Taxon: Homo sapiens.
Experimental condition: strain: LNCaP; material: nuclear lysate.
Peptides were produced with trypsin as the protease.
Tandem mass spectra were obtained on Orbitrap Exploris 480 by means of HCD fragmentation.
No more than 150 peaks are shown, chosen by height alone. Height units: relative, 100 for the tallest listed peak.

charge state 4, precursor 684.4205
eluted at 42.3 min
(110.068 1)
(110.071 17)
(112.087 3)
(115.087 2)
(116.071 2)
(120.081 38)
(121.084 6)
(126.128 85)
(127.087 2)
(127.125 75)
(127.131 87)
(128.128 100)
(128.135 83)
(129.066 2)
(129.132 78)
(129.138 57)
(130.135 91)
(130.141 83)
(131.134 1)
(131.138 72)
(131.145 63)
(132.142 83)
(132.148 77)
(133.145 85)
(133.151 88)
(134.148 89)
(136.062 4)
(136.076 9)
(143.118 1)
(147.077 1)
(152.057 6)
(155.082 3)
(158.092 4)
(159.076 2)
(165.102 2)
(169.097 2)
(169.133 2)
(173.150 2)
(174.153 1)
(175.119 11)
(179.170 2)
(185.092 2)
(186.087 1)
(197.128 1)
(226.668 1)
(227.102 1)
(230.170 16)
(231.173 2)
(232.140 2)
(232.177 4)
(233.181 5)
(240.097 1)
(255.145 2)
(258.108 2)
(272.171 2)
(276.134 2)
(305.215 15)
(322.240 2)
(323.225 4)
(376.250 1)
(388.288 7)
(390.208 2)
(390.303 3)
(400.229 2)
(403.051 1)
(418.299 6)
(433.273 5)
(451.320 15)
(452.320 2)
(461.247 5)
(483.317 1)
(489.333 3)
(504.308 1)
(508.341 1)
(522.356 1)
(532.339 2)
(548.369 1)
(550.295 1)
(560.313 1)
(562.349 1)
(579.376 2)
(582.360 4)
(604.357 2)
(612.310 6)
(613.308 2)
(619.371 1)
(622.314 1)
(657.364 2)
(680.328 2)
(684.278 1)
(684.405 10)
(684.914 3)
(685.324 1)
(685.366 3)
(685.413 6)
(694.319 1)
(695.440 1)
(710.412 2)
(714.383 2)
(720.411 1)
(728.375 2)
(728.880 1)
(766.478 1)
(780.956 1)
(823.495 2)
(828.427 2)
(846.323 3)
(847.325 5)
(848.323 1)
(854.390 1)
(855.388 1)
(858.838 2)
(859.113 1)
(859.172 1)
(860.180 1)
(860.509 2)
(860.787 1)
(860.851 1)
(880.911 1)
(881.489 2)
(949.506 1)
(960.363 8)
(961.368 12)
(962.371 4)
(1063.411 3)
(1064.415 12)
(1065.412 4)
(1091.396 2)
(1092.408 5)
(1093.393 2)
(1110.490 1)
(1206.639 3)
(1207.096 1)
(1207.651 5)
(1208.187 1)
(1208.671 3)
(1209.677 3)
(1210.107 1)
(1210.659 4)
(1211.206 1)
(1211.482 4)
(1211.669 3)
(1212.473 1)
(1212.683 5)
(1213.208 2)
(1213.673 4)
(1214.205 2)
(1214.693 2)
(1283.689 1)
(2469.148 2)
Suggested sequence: [TMTpro]-QAAK[TMTpro]TEIEK[TMTpro]LQMK[TMTpro]
Confidence: 90%
Molecular formula: C97[13C]28H216N22[15N]8O33S
Calculated mass: 2733.6569 Da
Mass error: -1.5 ppm
Bond coverage: 7 of 12
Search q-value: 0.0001
From protein: Proteasome subunit alpha type-3 (PSMA3, P25788)
Protein positions: 171-183
Order taken from the database: A3-E6, I7-K9
Fragment annotation: 126.128 [reporter], 127.125 [reporter], 127.131 [reporter], 128.128 [reporter], 128.135 [reporter], 129.132 [reporter], 129.138 [reporter], 130.135 [reporter], 130.141 [reporter], 131.134 [reporter], 131.138 [reporter], 131.145 [reporter], 132.142 [reporter], 132.148 [reporter], 133.145 [reporter], 133.151 [reporter], 134.148 [reporter], 305.215 [intact tag], 433.273 [b1], 451.320 [y1], 452.320 [y1 isotope], 504.308 [b2], 582.360 [y2], 619.371 [b6^2], 710.412 [y3], 823.495 [y4]